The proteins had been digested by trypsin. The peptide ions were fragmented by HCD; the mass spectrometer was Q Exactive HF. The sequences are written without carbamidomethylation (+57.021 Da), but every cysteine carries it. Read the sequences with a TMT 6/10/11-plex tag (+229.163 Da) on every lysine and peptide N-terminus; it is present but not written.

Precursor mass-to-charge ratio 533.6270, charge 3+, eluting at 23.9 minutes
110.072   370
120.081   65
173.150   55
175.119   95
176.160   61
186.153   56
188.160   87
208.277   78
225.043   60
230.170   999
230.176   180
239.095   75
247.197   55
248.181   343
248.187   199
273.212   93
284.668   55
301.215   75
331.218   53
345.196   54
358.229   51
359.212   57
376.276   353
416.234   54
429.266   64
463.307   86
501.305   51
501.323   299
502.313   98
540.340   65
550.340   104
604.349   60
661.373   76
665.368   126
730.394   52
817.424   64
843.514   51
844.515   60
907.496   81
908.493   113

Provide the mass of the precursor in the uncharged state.
Subtract 1.00728 from the m/z and multiply the result by 3: 1597.859 Da.

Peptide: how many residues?
A total of 12 residues.

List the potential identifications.
VSTSGSSVDSSK
Chance of being right: 99%
Other candidates: n/a

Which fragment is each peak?
- intact tag, 230.17
- y_1, 376.28
- y_2, 463.31
- y_3, 550.34
- b_4, 604.35
- b_5, 661.37
- y_4, 665.37
- b_6-18, 730.39
- b_7-18, 817.42

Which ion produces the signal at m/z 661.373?
The identity of the m/z 661.373 peak is b_5: the first 5 residues (VSTSG), charge 1+.

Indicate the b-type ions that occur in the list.
b4 and b5.

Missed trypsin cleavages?
Zero missed sites.

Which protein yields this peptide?
Mediator of RNA polymerase II transcription subunit 1 (MED1, Q15648), residues 1365 to 1376.